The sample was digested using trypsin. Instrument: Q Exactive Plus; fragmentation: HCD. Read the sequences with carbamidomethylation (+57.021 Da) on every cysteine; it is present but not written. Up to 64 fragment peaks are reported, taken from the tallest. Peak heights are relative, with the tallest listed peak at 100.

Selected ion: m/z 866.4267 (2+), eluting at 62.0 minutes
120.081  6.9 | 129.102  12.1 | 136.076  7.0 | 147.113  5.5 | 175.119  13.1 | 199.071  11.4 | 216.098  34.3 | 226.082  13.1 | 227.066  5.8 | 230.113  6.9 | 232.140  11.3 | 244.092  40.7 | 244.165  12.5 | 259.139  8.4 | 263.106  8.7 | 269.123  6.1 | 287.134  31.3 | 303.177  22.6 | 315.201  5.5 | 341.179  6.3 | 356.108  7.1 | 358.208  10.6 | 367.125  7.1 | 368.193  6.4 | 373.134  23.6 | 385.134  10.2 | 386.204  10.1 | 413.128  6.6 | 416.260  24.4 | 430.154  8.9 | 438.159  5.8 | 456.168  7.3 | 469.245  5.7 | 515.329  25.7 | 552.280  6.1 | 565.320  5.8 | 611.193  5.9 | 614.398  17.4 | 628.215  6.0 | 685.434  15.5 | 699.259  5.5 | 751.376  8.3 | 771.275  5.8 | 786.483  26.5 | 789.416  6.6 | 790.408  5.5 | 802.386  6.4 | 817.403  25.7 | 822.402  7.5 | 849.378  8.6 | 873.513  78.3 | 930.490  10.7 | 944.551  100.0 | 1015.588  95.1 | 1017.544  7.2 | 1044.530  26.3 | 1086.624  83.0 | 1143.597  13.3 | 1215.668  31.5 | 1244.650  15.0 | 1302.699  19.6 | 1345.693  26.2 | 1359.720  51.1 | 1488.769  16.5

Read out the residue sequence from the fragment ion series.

Precursor (2+) at m/z 866.4267: neutral mass 1730.839 Da.

Beginning at water plus a proton (19.018), read the y ions from the C-terminus:
y1 175.119: +156.101 = R
y2 232.140: +57.021 = G
y3 303.177: +71.037 = A
y4 416.260: +113.083 = L/I
y5 515.329: +99.069 = V
y6 614.398: +99.069 = V
y7 685.434: +71.036 = A
y8 786.483: +101.049 = T
y9 873.513: +87.030 = S
y10 944.551: +71.038 = A
y11 1015.588: +71.037 = A
y12 1086.624: +71.036 = A
y13 1215.668: +129.044 = E
y14 1302.699: +87.031 = S
y15 1359.720: +57.021 = G
y16 1488.769: +129.049 = E
Remaining mass between the last y ion and MH+: 243.08 = a gap, perhaps D + Q, or E + N

b series from the N-terminal end, starting value H+ (1.007):
b2 244.092: +243.085 = a gap, perhaps D + Q, or E + N, or G + W
b3 373.134: +129.042 = E
b4 430.154: +57.020 = G

From these steps alone: [243.085]EGSEAAASTAVVLAGR. Leu and Ile weigh the same, so both are written L.

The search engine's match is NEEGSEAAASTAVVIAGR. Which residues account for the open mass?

243.085: NE, 243.086 by calculation
Total: 1730.844 Da calculated, 1730.839 Da from the precursor.

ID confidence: confident, 99%
Labelled peaks:
mz,ion
175.119,y1
216.098,a2
226.082,b2-H2O
227.066,b2-NH3
230.113,int(AAS)
232.140,y2
244.092,b2
303.177,y3
356.108,b3-NH3
373.134,b3
413.128,b4-NH3
416.260,y4
430.154,b4
515.329,y5
614.398,y6
628.215,b6-H2O
685.434,y7
699.259,b7-H2O
771.275,b8-NH3
786.483,y8
873.513,y9
944.551,y10
1015.588,y11
1086.624,y12
1215.668,y13
1302.699,y14
1359.720,y15
1488.769,y16